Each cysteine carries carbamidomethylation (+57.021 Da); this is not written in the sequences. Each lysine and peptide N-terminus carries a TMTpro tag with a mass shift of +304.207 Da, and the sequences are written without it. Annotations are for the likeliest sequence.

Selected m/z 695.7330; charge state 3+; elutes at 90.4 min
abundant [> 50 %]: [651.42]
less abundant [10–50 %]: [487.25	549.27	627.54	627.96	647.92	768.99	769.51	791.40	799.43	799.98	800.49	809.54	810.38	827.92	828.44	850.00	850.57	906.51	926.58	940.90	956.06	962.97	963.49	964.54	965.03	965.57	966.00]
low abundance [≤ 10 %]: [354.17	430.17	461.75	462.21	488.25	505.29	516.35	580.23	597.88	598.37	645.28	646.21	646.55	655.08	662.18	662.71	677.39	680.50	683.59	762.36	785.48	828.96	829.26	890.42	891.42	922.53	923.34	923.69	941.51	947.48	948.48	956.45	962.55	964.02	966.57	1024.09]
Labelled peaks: 516.35: y4 | 645.28: y5 +E | 926.58: y8 +PIA | 598.37: y10++ +LR | 647.92: y11++ +V | 768.99: y13++ +LE | 549.27: b2 +ED | 791.40: b4 +LE | 890.42: b5 +V | 580.23: b7++ +LR | 785.48: b11++ | 850.00: b12++ +E | 906.51: b13++ +I | 956.06: b14++ +V
Candidate sequences:
- EDLEVLRPIAEEIVR: 0.99
Modified residues: only the fixed ones | Chemical formula: C86[13C]7H158N22[15N]2O29 | Theoretical neutral mass: 2084.1802 Da | Precursor mass error: -1.5 ppm | Share of listed intensity explained: 21% | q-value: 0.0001 | Source protein: D-amino-acid oxidase (KY5_6952c, A0A291QJI0) | Organism: Streptomyces formicae | Order not fixed by the main ion series: E1-D2, L3-E4, L6-R7, P8-A10

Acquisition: The biological material was derived from Streptomyces formicae. Conditions of this sample: material: whole-cell biomass; medium: SFM agar; time: 5 days growth. Enzymatic digestion was performed using trypsin. Setup: Orbitrap Eclipse, CID. Low-resolution MS/MS; allow 0.5 m/z on fragment masses.